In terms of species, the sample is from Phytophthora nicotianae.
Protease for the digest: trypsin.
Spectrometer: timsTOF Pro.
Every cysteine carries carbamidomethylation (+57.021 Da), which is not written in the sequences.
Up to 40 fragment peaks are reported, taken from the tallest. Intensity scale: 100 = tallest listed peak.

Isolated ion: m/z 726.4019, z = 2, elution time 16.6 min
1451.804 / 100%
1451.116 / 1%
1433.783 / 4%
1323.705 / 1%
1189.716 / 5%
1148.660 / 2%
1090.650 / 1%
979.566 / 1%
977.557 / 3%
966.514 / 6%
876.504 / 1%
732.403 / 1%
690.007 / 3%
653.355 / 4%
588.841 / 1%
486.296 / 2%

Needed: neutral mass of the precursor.
1450.789 Da, i.e. (m/z − 1.00728) × 2.

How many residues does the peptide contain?
12 residues in total.

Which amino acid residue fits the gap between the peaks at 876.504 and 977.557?
The interval measures 101.053 and matches threonine (T), residue mass 101.048.

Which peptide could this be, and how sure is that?
FDVITRPHPLEK
P(correct): 99%

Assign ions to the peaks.
y4 486.296, b10^2+ 588.841, b11^2+ 653.355, b6 732.403, y7 876.504, b8 966.514, y8 977.557, y9 1090.650, y10 1189.716, precursor 1451.804

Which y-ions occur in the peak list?
y4, y7, y8, y9 and y10.

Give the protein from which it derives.
Adenylosuccinate synthetase (L915_01390, W2HMI9), residues 537 to 548; the same sequence is also encoded elsewhere (other genes: 2).

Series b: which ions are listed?
b6, b8, b10 and b11.